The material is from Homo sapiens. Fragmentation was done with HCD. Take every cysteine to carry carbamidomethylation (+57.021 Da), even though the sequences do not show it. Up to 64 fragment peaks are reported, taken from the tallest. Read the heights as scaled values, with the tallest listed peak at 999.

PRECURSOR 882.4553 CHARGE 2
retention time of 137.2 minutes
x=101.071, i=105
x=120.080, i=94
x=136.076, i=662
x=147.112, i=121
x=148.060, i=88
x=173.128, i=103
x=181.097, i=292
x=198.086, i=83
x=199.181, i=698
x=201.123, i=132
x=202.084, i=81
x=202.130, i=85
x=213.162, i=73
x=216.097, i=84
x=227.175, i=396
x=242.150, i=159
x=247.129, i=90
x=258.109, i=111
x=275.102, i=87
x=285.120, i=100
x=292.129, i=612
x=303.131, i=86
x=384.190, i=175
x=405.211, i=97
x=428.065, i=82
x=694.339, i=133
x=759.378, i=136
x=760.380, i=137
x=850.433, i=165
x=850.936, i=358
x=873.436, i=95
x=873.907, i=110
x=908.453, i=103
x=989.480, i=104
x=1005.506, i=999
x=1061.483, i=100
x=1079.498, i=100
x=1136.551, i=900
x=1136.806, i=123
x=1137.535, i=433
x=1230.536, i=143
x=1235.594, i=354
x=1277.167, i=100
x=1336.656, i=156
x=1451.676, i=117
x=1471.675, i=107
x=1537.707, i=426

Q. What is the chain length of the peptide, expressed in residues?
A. Number of residues: 15.

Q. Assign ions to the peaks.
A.
148.060 → y1
247.129 → y2
908.453 → y7
1005.506 → y8
1136.551 → y9
1235.594 → y10
1336.656 → y11
1537.707 → y13
227.175 → b2
759.378 → b13(2+)
199.181 → a2
873.436 → precursor-H2O(2+)
173.128 → LS-CO internal
198.086 → NT-H2O internal
201.123 → LS internal
216.097 → NT internal
258.109 → EQ internal
285.120 → SNT-H2O internal
303.131 → SNT internal
101.071 → imm. Q
120.080 → imm. F

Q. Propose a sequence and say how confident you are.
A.
* LLSNTVMPRFTEQVE, 99%